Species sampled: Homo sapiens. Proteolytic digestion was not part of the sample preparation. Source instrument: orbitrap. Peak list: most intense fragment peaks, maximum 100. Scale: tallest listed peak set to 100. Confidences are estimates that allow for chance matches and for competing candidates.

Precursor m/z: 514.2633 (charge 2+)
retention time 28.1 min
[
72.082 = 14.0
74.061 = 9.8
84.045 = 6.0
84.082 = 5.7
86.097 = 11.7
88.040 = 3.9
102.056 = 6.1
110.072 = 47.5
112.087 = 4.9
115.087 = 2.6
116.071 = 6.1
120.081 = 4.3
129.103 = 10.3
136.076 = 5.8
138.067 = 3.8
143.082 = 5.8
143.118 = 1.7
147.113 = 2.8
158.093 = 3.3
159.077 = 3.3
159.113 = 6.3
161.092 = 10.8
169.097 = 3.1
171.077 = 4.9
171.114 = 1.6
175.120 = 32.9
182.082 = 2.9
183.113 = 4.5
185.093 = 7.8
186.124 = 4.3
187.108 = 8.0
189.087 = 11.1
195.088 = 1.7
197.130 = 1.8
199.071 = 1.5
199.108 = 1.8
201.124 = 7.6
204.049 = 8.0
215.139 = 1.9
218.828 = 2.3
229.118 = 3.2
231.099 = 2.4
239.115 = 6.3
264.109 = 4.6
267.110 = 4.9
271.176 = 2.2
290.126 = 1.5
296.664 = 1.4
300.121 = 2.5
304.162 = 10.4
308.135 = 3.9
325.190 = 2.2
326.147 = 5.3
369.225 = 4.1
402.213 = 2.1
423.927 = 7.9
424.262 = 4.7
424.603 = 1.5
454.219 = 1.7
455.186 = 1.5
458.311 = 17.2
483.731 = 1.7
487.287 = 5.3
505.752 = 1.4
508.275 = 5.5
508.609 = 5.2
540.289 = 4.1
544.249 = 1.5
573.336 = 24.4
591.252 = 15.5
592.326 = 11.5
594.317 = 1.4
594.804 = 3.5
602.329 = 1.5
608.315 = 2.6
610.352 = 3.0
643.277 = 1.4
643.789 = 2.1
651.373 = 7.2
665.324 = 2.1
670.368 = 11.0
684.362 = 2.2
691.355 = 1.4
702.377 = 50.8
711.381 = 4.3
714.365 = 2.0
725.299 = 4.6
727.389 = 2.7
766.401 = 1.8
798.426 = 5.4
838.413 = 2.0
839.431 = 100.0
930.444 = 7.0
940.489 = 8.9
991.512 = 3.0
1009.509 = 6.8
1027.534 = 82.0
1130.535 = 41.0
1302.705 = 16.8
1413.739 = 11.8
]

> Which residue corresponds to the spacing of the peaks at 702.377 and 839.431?
A difference of 137.054 is observed; it matches histidine (H), residue mass 137.059.

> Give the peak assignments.
175.120  y1 +R
458.311  y4 +GIL
573.336  y5 +D
702.377  y6 +E
839.431  y7 +H
940.489  y8 +T
189.087  b2 +ST
326.147  b3 +H
455.186  b4 +E
158.093  y1-NH3
271.176  y2-NH3
684.362  y6-H2O
171.077  b2-H2O
308.135  b3-H2O
161.092  a2
505.752  parent-NH3²⁺
143.118  internal-GI-CO
171.114  internal-GI
239.115  internal-TH
267.110  internal-HE
74.061  imm T
84.045  imm E-H2O
86.097  imm L/I
88.040  imm D
102.056  imm E
110.072  imm H
112.087  imm R-NH3

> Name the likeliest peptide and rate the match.
STHEDGILR
Match probability: 0.99

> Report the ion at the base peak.
At m/z 839.431 the ion is y7, which denotes the last 7 residues (HEDGILR), charge 1+.

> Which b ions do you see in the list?
b2, b3 and b4.